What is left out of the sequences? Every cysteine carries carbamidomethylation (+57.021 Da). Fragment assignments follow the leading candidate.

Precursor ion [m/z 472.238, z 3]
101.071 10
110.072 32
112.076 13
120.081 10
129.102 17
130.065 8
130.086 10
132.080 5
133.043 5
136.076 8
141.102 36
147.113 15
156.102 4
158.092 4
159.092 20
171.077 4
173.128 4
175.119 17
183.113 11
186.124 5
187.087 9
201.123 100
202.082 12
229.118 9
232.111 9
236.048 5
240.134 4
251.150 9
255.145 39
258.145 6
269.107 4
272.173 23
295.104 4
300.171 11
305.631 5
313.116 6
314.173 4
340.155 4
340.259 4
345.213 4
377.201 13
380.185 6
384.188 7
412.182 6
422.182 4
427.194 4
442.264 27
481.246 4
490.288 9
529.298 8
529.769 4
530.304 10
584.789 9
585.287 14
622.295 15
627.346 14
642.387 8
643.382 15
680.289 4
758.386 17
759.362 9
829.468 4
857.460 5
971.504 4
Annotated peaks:
a2	201.123
Imm-H	110.072
y6	758.386
y1-H2O	129.102
y1	147.113
y5	627.346
y10-NH3^2	585.287
y3	377.201
Imm-Q	101.071
y1-NH3	130.086
b2	229.118
y10-H2O^2	584.789
y4	490.288
y2-H2O	258.145
y7	857.460
y5^2	314.173
y9^2	529.769
y8	971.504
b3-NH3	340.155
Match: DLQSNVMHLTEK (0.99)
Elemental formula: C59H99N17O21S
Calculated monoisotopic mass: 1413.6922 Da
Intensity explained: 41%
Backbone bonds with an ion: 9 of 11
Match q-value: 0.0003
Species: Rattus norvegicus
Neutral mass: 1413.692 Da
Probable co-eluting peptide: LWLSPPTK (2+), giving b2 300.171, y3 345.213, y4 442.264, y5 529.298, y6 642.387

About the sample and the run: Organisms in this study: Mus musculus and Rattus norvegicus. The proteins had been digested by trypsin.